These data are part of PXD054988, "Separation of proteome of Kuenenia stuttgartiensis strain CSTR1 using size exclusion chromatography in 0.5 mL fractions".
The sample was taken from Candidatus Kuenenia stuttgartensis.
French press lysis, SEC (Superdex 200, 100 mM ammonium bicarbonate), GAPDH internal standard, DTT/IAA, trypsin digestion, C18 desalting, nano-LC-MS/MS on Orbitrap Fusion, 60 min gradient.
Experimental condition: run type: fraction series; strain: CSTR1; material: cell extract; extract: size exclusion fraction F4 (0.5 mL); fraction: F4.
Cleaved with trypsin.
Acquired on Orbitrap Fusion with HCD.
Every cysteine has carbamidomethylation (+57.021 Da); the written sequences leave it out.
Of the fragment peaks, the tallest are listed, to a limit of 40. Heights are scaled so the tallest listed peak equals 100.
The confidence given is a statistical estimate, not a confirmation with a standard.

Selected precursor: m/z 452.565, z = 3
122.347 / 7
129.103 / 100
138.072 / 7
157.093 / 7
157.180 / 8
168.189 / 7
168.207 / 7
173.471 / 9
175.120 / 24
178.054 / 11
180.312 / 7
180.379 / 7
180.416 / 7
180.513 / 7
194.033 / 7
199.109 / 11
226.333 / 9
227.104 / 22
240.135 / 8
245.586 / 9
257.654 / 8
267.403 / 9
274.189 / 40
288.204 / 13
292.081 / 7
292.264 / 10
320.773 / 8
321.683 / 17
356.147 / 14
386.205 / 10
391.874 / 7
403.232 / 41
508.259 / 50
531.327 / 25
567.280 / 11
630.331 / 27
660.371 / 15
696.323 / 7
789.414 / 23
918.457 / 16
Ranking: {"(-17.03)-QTKPEEEKEVR": "confident, 99%"}
Modifications: cyclisation to pyroglutamate on the N-terminus
Molecular formula: C57H94N16O22
Theoretical neutral mass: 1354.6729 Da
Explained intensity: 52%
Cleavages seen: 8 of 10
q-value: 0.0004
Taxon: Kuenenia stuttgartiensis
Measured neutral mass: 1354.673 Da
Order taken from the database: Q1-K3
Marked peaks:
175.120	y1
199.109	int PE-CO
227.104	int PE
257.654	y4-NH3++
274.189	y2
321.683	y5-H2O++
356.147	int PEE
386.205	y3-NH3
403.232	y3
508.259	y8++
531.327	y4
567.280	b5
660.371	y5
696.323	b6
789.414	y6
918.457	y7